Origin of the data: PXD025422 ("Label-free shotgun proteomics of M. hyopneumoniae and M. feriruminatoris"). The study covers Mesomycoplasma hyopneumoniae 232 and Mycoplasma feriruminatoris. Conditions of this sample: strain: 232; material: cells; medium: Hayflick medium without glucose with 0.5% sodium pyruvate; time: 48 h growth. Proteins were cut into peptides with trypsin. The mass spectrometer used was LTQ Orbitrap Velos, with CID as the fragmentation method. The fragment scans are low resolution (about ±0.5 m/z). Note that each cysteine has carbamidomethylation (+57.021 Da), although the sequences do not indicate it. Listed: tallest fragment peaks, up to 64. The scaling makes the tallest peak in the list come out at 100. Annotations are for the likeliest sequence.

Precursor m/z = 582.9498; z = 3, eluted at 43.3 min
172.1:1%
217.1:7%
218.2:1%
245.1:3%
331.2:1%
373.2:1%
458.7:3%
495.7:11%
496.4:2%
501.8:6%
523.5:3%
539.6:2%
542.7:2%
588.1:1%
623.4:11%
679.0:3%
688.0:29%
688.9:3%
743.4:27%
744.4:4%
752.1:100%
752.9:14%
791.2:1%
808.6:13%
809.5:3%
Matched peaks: 331.2 [y3]; 458.7 [y8^2]; 523.5 [y9^2]; 623.4 [y11^2]; 688.0 [y12^2]; 752.1 [y13^2]; 501.8 [y13^3]; 808.6 [y14^2]; 539.6 [y14^3]; 245.1 [b2]; 373.2 [b3]; 679.0 [y12-H2O^2]; 495.7 [y13-H2O^3]; 217.1 [a2]
Match: MIQEAEENREADALK
Estimated probability: 0.99
Chemical formula: C71H119N21O28S; Cleavages seen: 7 of 14; Taxon: Mesomycoplasma hyopneumoniae